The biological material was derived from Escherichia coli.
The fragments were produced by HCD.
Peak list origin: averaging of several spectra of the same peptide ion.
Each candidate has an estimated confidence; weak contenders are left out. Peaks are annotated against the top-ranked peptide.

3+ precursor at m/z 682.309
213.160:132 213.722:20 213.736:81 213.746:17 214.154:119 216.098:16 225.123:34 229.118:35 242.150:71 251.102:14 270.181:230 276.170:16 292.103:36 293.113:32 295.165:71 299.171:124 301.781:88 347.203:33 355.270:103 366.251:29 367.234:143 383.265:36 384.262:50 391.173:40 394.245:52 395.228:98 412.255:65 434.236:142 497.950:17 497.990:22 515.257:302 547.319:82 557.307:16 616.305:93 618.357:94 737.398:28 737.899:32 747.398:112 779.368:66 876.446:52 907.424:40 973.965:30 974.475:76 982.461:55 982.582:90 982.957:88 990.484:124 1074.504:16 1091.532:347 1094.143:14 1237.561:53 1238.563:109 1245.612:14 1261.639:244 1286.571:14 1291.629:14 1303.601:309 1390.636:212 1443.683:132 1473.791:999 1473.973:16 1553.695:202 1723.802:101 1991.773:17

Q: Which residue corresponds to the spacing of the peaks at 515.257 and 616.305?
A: The gap comes to 101.048. The residue that fits is threonine (T), residue mass 101.048.

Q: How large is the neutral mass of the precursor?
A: Take the m/z, subtract 1.00728, multiply what remains by 3, and you get 2043.905 Da.

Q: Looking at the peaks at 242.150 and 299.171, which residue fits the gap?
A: The peaks are 57.021 apart, matching glycine (G) with residue mass 57.021.

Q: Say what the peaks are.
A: {"y4": 515.26, "y5": 616.31, "y6": 779.37, "y7": 907.42, "y11": 1303.60, "b2": 242.15, "b3": 299.17, "b4": 412.26, "y9-18": 1074.50, "y11-17": 1286.57, "b2-17": 225.12, "b4-18": 394.25, "b4-17": 395.23, "b5-18": 557.31, "a2": 214.15, "a4": 384.26}

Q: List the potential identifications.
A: QIGIYS[Phospho]PNGQQYTPQDR (85%) / QIGIY[Phospho]SPNGQQYTPQDR (15%)
Positional isomers that this scan does not fully resolve.